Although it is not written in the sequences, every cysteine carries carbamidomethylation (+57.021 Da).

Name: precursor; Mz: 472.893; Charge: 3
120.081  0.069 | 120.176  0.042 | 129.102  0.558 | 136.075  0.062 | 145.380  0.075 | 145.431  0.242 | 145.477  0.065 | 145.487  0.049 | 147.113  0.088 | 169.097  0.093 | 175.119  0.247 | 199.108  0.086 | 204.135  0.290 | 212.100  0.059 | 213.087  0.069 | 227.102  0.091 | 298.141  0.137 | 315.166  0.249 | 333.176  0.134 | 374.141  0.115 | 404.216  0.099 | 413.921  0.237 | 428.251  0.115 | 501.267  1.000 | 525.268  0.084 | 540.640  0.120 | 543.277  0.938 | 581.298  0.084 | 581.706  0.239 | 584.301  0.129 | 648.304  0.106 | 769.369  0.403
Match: KADLDPEM(+15.99)PAEGK
Certainty: 99%
Mods: oxidation on M8; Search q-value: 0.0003; Precursor neutral mass: 1415.657 Da; Residues whose order the peaks leave open: K1-D3, P6-E7
Fragment matches:
ion	m/z
y_1-H2O	129.102
y_1	147.113
int(PA)	169.097
int(PE-CO)	199.108
y_2	204.135
int(DP)	213.087
int(PE)	227.102
b_3-NH3	298.141
b_3	315.166
y_3	333.176
int(PEM(+15.99))	374.141
y_4	404.216
b_4	428.251
y_5	501.267
b_5-H2O	525.268
b_5	543.277
y_6-CH4SO	584.301
y_6	648.304
b_7	769.369

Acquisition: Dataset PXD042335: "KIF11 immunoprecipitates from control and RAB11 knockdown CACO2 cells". The sample was prepared from Homo sapiens. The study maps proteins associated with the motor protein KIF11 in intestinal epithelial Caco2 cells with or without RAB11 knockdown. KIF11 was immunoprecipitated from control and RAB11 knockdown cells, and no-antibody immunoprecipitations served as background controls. Recorded for this sample: strain: Caco2; material: cell lysate immunoprecipitate; genotype: RAB11 knockdown; treatment: anti-KIF11 immunoprecipitation. Digestion of the proteins employed trypsin. The instrument in this experiment was Q Exactive HF; ions were fragmented by HCD.